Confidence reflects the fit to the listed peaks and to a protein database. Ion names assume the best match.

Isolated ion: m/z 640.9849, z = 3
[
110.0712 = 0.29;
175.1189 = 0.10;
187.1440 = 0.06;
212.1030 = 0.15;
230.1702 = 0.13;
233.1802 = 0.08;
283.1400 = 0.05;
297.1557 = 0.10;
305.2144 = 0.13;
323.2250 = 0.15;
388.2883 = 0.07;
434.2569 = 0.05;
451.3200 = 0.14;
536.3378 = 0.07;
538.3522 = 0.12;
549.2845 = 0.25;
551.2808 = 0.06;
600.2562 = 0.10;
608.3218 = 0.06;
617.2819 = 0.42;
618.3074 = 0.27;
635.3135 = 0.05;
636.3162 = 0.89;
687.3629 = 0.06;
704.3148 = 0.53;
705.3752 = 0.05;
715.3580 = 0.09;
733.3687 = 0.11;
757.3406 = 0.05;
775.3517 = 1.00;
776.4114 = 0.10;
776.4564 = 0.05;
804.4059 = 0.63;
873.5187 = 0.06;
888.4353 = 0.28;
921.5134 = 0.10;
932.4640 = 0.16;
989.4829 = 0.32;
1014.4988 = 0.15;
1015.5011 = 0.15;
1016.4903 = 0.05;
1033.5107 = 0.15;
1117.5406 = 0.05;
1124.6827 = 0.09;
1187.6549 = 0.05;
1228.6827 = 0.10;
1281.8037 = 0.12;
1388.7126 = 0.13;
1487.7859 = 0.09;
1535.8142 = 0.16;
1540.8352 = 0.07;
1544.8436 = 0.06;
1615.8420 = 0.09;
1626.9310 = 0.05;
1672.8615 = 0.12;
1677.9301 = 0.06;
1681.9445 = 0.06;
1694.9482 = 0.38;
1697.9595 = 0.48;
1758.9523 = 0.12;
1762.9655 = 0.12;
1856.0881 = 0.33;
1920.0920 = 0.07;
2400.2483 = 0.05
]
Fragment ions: y1 = 175.1189, int. PN = 212.1030, int. PNA = 283.1400, int. PAQ = 297.1557, tag ion = 305.2144, b1 = 434.2569, b2 = 549.2845, y5-NH3 = 600.2562, a3 = 608.3218, y5 = 617.2819, b3-H2O = 618.3074, prec-NH3^3+ = 635.3135, b3 = 636.3162, y6 = 704.3148, a4 = 705.3752, b4-H2O = 715.3580, b4 = 733.3687, y7-H2O = 757.3406, y7 = 775.3517, a5 = 776.4114, b5 = 804.4059, y8 = 888.4353, b6 = 932.4640, y9 = 989.4829, b7-H2O = 1015.5011, b7-NH3 = 1016.4903, b7 = 1033.5107, y10 = 1117.5406
Candidate: [TMTpro]-EDSPAQTLASPNAC[Carbamidomethyl]R (confidence 0.99)
Molecular formula: C72[13C]7H130N22[15N]2O29S | Theoretical neutral mass: 1919.9332 Da | Precursor error: -0.2 ppm | Bond coverage: 11 of 14 | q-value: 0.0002 | Protein's organism: Rattus norvegicus | Precursor neutral mass: 1919.933 Da | Order not fixed by the main ion series: P11-C14

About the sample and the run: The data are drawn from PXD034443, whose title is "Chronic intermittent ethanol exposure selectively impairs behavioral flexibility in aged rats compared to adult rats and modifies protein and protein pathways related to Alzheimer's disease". Source species: Rattus norvegicus. Experimental condition: material: hippocampus; time: aged (70 weeks old at start); tmt mix: ethanol gavage and water gavage rats; fraction: 12. The proteins were cleaved with trypsin. The instrument used was Q Exactive HF.